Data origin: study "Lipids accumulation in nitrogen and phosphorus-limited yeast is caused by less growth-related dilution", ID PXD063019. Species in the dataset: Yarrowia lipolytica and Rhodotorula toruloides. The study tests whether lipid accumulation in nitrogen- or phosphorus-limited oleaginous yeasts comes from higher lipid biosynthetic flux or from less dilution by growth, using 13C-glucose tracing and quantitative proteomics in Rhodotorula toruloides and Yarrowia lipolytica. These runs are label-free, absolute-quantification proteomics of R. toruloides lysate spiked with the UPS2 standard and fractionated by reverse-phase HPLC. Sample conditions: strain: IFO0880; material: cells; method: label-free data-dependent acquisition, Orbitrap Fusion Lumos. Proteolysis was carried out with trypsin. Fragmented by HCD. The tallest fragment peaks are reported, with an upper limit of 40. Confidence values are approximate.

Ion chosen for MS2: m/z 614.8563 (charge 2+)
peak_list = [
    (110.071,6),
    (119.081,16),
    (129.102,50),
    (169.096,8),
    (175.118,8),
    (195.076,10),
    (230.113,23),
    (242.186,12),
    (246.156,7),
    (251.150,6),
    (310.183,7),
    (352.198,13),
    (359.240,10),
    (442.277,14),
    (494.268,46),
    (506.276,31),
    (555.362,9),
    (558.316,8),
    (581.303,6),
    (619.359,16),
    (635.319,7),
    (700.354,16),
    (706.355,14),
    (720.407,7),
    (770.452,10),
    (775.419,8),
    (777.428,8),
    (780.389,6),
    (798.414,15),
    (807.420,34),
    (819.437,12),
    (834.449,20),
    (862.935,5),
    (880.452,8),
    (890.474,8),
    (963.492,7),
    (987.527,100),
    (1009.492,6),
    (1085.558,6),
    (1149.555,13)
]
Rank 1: IKPAIASLMER (secure)
Modified residues: none
Molecular formula: C54H97N15O15S
Monoisotopic mass: 1227.7009 Da
Intensity explained: 35%
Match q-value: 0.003
Assigned peaks:
| m/z | ion |
|---|---|
| 175.118 | y1 |
| 635.319 | y5 |
| 706.355 | y6 |
| 819.437 | y7 |
| 890.474 | y8 |
| 987.527 | y9 |
| 494.268 | y9^2 |
| 558.316 | y10^2 |
| 242.186 | b2 |
Another precursor seems to contribute: TQTLHLGEEGGTIM[+15.9949]IAR/3 at m/z 614.98, with b2 230.113, y2 246.156, y3 359.240, y4 506.276, b5 581.303, y5 619.359, y6 720.407, y7 777.428, y8 834.449, b8 880.452, y9 963.492, b9 1009.492, y11 1149.555